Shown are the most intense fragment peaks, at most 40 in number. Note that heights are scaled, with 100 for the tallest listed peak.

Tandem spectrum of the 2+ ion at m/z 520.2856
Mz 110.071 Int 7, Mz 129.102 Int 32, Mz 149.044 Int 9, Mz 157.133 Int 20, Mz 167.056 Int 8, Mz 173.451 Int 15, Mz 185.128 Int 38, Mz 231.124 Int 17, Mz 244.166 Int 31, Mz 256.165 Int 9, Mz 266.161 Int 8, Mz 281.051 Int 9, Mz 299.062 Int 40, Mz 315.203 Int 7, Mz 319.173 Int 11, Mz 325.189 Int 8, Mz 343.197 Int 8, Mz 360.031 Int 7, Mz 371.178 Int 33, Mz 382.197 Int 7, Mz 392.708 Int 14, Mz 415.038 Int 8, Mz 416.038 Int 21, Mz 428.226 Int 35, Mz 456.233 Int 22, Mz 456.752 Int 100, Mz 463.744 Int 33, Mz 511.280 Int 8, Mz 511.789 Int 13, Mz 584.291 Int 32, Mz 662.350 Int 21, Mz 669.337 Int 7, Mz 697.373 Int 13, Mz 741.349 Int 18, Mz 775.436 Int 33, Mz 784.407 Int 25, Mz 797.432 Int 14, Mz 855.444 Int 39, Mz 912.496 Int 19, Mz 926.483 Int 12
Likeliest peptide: IAASIQHSRG, secure
Theoretical neutral mass: 1038.5570 Da
Mass error: -0.4 ppm
Bonds covered: 7 of 9
Taxon: Enterocloster citroniae
Order not fixed by the main ion series: S8-G10
Ions assigned: 110.071 is imm(H), 157.133 is a2, 185.128 is b2, 256.165 is b3, 319.173 is y3, 325.189 is b4-H2O, 343.197 is b4, 392.708 is y7 2+, 428.226 is y8 2+, 456.233 is y4, 463.744 is y9 2+, 511.280 is precursor-H2O 2+, 584.291 is y5, 697.373 is y6, 784.407 is y7, 855.444 is y8, 926.483 is y9
Looks chimeric with: KHLSPYAPK, charge 2, m/z 520.80; its peaks: 244.166 is y2, 266.161 is b2, 315.203 is y3, 662.350 is y6, 775.436 is y7, 797.432 is b7, 912.496 is y8

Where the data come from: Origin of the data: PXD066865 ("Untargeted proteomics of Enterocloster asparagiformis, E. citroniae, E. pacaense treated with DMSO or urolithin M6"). Proteolysis: trypsin. Acquisition was done on Orbitrap Fusion.